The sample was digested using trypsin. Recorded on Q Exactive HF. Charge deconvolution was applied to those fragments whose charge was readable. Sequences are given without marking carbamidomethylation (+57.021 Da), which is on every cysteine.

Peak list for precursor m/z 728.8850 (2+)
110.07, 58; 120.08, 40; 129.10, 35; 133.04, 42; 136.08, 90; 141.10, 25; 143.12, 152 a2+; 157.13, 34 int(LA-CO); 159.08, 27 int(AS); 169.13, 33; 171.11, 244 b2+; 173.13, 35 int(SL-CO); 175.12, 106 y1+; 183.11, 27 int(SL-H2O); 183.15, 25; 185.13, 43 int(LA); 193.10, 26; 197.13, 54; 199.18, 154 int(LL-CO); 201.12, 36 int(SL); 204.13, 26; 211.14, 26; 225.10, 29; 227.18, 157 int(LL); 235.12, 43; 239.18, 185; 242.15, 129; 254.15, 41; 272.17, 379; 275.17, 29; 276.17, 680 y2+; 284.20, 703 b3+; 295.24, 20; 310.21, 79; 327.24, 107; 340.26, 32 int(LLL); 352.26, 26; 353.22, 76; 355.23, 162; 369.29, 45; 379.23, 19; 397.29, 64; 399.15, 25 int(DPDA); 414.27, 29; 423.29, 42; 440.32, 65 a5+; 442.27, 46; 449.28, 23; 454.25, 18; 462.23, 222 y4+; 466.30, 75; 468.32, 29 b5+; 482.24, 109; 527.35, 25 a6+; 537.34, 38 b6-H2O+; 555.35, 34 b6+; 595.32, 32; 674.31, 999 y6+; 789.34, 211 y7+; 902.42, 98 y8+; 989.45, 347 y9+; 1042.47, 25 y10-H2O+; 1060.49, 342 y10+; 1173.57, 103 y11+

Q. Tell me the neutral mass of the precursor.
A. 1455.755 Da; that is (m/z − 1.00728) times 2.

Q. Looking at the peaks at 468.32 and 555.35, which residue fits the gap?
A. The residue mass of serine (S) is 87.03, which matches the gap of 87.03.

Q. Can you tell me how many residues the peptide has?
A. A total of 14 residues.

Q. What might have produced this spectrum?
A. GLLLASLDPDADTR
P(correct): 99%
Competing matches: none found

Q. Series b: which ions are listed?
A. b2, b3, b5 and b6.